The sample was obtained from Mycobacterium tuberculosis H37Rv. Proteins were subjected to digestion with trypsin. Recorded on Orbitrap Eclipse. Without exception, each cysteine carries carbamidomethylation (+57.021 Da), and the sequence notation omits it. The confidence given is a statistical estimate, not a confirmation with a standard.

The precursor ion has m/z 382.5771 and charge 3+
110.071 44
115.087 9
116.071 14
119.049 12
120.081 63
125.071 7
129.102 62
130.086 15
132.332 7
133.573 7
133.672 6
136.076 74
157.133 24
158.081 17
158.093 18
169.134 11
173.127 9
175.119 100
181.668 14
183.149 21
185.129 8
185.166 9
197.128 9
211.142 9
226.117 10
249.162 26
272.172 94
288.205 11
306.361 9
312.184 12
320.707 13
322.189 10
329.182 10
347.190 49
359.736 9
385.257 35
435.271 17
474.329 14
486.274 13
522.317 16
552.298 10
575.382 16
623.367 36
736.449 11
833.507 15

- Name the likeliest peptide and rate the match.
  - ALKPITHPLR 99%

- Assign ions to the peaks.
  110.07,imm H
157.13,a2
158.09,y1-NH3
175.12,y1
185.13,b2
197.13,b4-NH3++
288.21,y2
312.18,y5++
385.26,y3
522.32,y4
623.37,y5
736.45,y6
833.51,y7